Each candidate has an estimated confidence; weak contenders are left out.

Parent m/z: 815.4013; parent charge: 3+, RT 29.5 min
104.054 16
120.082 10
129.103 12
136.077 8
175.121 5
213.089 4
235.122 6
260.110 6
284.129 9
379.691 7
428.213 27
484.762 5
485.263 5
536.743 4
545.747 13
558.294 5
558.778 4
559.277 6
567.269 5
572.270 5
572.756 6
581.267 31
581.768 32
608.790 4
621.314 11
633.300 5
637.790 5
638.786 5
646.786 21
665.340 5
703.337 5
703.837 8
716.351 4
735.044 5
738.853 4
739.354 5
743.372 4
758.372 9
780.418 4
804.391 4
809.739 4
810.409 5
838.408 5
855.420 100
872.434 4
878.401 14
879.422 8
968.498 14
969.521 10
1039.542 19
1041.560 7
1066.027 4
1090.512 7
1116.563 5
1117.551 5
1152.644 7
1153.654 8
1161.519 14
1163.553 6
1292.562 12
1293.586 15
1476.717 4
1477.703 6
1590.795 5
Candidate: QDLRDSYPDAMLALPHSEMVR - 0.99
PTMs: none
Matched intensity: 71%
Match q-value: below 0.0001
Protein: Phenylacetate-coenzyme A ligase (C3Y92_12505, A0A4P6HLI3)
Residues: 65-85
Observed mass: 2443.182 Da
Residues whose order the peaks leave open: Q1-Y7, P8-D9, S17-V20
Fragment ions:
m/z 175.12: y1
m/z 621.31: y5
m/z 758.37: y6
m/z 379.69: y6++
m/z 855.42: y7
m/z 428.21: y7++
m/z 968.50: y8
m/z 484.76: y8++
m/z 1039.54: y9
m/z 1152.64: y10
m/z 878.40: b7
m/z 545.75: b9++
m/z 1161.52: b10
m/z 581.27: b10++
m/z 1292.56: b11
m/z 646.79: b11++
m/z 703.34: b12++
m/z 1476.72: b13
m/z 738.85: b13++
m/z 838.41: y7-NH3
m/z 536.74: b9-H2O++
m/z 572.27: b10-H2O++
m/z 572.76: b10-NH3++
m/z 637.79: b11-H2O++
m/z 809.74: p-NH3+++
m/z 213.09: internal PD
m/z 235.12: internal PH
m/z 104.05: Imm-M
m/z 136.08: Imm-Y
m/z 485.26: y8++ 13C
m/z 581.77: b10++ 13C
m/z 703.84: b12++ 13C
m/z 739.35: b13++ 13C
m/z 1153.65: y10 13C

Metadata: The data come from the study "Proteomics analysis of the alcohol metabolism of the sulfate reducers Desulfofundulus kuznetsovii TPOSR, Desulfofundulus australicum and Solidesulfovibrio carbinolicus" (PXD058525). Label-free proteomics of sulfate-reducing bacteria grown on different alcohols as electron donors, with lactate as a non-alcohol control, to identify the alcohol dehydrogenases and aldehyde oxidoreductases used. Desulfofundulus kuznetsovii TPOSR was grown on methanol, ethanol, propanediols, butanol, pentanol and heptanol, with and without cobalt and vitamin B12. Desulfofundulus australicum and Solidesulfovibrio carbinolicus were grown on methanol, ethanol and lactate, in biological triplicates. Experimental condition: material: cells; genotype: wild type; treatment: electron donor: ethanol; dose: 20 mM; medium: sulfate basal medium with cobalt and vitamin B12; time: mid-exponential phase. Enzyme used for proteolysis: trypsin. Run on Orbitrap Exploris 480, fragmented with HCD.